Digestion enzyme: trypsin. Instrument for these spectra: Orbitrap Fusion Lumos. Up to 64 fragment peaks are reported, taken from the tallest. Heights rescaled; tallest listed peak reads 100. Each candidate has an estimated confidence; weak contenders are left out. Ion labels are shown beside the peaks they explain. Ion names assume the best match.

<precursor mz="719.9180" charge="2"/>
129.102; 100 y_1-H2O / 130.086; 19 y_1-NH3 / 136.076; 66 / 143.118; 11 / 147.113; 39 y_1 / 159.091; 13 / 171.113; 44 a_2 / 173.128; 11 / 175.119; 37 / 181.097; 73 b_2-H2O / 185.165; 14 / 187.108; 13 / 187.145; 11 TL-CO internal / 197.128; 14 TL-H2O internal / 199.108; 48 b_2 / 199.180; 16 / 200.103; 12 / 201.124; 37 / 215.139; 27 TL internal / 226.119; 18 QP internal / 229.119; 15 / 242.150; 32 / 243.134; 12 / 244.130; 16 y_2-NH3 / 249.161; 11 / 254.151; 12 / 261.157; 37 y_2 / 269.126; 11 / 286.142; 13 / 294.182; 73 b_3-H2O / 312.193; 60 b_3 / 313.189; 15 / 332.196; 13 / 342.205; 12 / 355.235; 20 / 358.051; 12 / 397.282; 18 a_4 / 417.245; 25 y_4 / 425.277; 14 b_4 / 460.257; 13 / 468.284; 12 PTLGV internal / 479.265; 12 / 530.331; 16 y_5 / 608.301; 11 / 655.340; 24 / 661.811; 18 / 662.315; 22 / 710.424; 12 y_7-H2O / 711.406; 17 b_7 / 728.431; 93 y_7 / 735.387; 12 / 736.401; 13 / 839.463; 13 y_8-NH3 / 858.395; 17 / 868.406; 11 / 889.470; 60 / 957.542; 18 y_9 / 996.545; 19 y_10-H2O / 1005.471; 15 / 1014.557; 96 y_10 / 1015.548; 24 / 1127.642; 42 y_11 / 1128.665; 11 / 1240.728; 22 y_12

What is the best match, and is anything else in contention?
PTLIGTQPTLGVNK (prob. 99%)